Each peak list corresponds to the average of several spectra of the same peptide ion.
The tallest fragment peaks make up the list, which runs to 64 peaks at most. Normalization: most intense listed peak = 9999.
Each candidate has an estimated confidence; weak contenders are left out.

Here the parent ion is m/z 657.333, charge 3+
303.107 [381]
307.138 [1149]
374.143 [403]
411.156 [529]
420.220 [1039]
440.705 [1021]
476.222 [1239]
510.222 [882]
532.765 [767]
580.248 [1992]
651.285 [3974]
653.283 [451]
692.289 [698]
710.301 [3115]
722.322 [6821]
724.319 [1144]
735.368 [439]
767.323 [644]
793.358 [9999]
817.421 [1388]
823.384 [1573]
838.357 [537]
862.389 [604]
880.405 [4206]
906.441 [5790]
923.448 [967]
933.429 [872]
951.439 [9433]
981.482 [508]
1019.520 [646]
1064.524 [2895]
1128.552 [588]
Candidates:
1. ESHGVAELGAILAAAC[+57.0215]IC[+57.0215]K, probability 99%
Explained intensity: 91%
Bond coverage: 13 of 18
Order taken from the database: E1-G4, A6-E7, C18-K19
Peak annotations: internal AAC[+57.0215] at 303.11 | y(2) at 307.14 | internal AAAC[+57.0215] at 374.14 | b(4) at 411.16 | y(3) at 420.22 | b(9)^2+ at 440.71 | b(10)^2+ at 476.22 | b(5) at 510.22 | b(11)^2+ at 532.77 | y(4) at 580.25 | y(5) at 651.29 | b(7)-18 at 692.29 | b(7) at 710.30 | y(6) at 722.32 | y(7) at 793.36 | b(8) at 823.38 | b(9)-18 at 862.39 | b(9) at 880.41 | y(8) at 906.44 | a(10) at 923.45 | b(10)-18 at 933.43 | b(10) at 951.44 | y(9) at 1019.52 | b(11) at 1064.52

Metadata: Species: Zea mays. Dissociation method: CID.